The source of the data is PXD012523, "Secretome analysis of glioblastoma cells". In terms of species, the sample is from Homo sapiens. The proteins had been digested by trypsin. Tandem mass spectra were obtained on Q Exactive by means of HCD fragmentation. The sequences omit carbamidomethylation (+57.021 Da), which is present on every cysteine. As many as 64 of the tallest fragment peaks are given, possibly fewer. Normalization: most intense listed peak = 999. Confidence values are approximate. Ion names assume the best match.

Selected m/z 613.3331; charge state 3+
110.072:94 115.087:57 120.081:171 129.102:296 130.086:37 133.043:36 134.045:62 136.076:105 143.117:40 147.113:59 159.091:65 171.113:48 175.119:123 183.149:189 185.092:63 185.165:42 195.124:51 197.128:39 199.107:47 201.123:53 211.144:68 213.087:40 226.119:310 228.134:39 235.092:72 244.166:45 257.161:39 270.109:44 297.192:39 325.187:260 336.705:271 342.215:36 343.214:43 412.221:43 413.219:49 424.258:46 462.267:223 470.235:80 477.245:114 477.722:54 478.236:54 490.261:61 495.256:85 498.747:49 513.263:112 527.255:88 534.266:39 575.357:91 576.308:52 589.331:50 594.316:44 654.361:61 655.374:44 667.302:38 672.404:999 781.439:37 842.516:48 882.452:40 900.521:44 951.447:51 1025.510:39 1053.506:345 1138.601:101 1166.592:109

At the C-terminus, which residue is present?
Arginine, symbol R.

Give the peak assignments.
175.119	y1 +R
462.267	y4 +STV
575.357	y5 +I
672.404	y6 +P
336.705	y6^2
842.516	y8 +GL
654.361	b6
413.219	b9^2 +GGG
882.452	b10 +G
470.235	b11^2 +G
498.747	b12^2 +G
1053.506	b13 +G
527.255	b13^2
1166.592	b14 +L
257.161	y2-NH3
655.374	y6-NH3
1025.510	a13
1138.601	a14
143.117	int(GL-CO)
171.113	int(GL)
183.149	int(LP-CO)
185.092	int(PN(deam)-CO)
197.128	int(VP)
201.123	int(IS)
211.144	int(LP)
213.087	int(PN(deam))
228.134	int(GGL)
270.109	int(PN(deam)G)
325.187	int(GGLP)

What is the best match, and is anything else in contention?
SVRVPN(deam)GGGGGGGLPISTVR [95%]

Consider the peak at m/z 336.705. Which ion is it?
The m/z 336.705 peak is y6^2, meaning the last 6 residues (PISTVR), charge 2+.